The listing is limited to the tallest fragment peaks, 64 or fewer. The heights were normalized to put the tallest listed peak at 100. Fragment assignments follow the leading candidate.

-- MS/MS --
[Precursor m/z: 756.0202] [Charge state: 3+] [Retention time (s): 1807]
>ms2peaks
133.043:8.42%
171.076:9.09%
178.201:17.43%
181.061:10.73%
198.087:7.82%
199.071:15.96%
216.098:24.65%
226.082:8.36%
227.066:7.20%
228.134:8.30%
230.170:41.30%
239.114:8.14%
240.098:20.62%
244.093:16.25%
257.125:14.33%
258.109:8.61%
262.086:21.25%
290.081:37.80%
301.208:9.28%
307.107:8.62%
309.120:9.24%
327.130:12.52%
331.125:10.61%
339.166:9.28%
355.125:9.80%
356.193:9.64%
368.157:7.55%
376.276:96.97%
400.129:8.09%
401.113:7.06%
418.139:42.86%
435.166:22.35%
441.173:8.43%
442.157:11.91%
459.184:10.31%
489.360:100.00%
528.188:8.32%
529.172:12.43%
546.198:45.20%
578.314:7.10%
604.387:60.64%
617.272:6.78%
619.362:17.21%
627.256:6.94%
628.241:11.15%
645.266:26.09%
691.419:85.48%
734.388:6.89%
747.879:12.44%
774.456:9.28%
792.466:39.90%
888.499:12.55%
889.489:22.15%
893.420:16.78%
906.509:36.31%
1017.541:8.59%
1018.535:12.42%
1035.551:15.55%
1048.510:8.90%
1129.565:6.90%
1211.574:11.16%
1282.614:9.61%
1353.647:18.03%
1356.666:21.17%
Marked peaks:
ion	m/z
a1	133.043
int QS-H2O	198.087
int QS	216.098
int QV	228.134
cleaved tag	230.170
int EQ-H2O	240.098
int QD	244.093
int QQ	257.125
int EQ	258.109
a2	262.086
b2	290.081
int SQD	331.125
int QQV	356.193
y1	376.276
b3-H2O	400.129
b3-NH3	401.113
b3	418.139
int QSQD	459.184
y2	489.360
b4-H2O	528.188
b4-NH3	529.172
b4	546.198
y3	604.387
a5	617.272
b5-H2O	627.256
b5-NH3	628.241
b5	645.266
y4	691.419
y5-H2O	774.456
y5	792.466
y6-H2O	888.499
y6-NH3	889.489
y6	906.509
y7-H2O	1017.541
y7-NH3	1018.535
y7	1035.551
Match: C(+57.02)EQQVQSQDQENTSDLK(+229.16)
Conf.: 0.99
Alternative assignments: none found
Molecular formula: C87[13C]4H149N26[15N]O38S; Calculated mass: 2265.0382 Da; Precursor error: +0.2 ppm; Cleavages seen: 11 of 16; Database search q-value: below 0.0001; Protein: Leucine-rich repeat flightless-interacting protein 1 (Lrrfip1, Q3UZ39); Organism: Mus musculus; Observed mass: 2265.039 Da

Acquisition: Sample origin: Mus musculus. Liver lysed in 8 M urea/TEAB, digested with LysC and trypsin, TMT 10-plex labelled, basic pH reverse-phase fractionation into 24 fractions, each run 2 h on Easy nLC 1200 with Orbitrap Fusion Lumos, HCD MS2. Recorded for this sample: run type: fraction series; material: liver; genotype: Hlcs floxed; time: 24 h fasted; tmt mix: eGFP-injected control and iCre-injected Hlcs liver knockout; fraction: 21. Enzyme used for proteolysis: trypsin. Tandem mass spectra were obtained on Orbitrap Fusion Lumos by means of HCD fragmentation.